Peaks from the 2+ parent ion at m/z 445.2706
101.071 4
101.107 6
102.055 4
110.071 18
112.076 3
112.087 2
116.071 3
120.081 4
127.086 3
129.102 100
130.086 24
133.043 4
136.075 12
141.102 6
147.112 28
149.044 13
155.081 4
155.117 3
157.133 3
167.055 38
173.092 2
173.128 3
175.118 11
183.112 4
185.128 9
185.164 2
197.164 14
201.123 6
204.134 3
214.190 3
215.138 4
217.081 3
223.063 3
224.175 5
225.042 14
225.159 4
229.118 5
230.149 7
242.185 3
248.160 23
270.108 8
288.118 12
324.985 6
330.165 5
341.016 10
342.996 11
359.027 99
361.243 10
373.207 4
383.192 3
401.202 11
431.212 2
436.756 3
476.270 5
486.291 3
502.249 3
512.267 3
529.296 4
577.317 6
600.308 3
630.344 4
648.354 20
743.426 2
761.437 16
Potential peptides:
#1 KLATDLTK	very high
Modifications: none
Elemental formula: C39H72N10O13
Theoretical neutral mass: 888.5280 Da
Precursor mass error: -1.6 ppm
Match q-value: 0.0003
Source protein: Albumin (Alb, A0A0G2JSH5)
Location: 271-278
Precursor neutral mass: 888.527 Da
Peptide ends: one end was not made by the enzyme
Identified fragments:
mz,ion
101.107,a1
129.102,y1-H2O
130.086,y1-NH3
147.112,y1
214.190,a2
224.175,b2-H2O
225.159,b2-NH3
230.149,y2-H2O
242.185,b2
248.160,y2
270.108,int ATD-H2O
288.118,int ATD
330.165,int TDL
361.243,y3
401.202,int LATD
431.212,int TDLT
436.756,prec-NH3++
476.270,y4
512.267,b5-NH3
529.296,b5
577.317,y5
630.344,y6-H2O
648.354,y6
743.426,b7
761.437,y7

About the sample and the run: Origin (species): Rattus norvegicus. Experimental condition: method: nanoLC-MS/MS, data-dependent acquisition, label-free. Proteolysis: trypsin.